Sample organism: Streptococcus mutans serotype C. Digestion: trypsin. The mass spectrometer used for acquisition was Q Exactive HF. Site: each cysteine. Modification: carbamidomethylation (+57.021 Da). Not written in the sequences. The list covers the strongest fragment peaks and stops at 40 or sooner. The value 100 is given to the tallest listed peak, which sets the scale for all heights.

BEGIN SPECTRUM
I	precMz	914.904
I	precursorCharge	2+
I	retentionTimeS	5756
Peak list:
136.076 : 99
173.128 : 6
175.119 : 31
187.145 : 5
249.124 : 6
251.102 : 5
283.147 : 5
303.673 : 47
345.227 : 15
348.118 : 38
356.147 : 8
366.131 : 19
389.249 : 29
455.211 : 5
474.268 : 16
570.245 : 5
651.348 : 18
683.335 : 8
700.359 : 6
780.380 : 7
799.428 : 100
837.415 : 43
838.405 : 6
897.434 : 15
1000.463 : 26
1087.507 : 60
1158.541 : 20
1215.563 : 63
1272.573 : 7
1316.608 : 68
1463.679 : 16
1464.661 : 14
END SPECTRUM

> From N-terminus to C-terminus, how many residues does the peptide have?
It contains 16 residues.

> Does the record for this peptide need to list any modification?
No modifications to list.

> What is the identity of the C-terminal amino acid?
That is arginine (R).

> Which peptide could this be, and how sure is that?
DSYFTGASYGEFDLTR
Confidence in the match: 0.99

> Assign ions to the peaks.
  136.08 immonium Y
  1316.61 y12
  1215.56 y11
  1087.51 y9
  837.42 y7
  348.12 b3-H2O
  175.12 y1
  389.25 y3
  1000.46 y8
  1158.54 y10
  366.13 b3
  651.35 y5
  1463.68 y13
  780.38 y6
  249.12 internal FT
  251.10 internal SY

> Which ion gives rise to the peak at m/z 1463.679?
m/z: 1463.679 | Ion: y13 | Description: the last 13 residues (FTGASYGEFDLTR), charge 1+

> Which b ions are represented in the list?
b3.

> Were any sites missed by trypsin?
None were missed.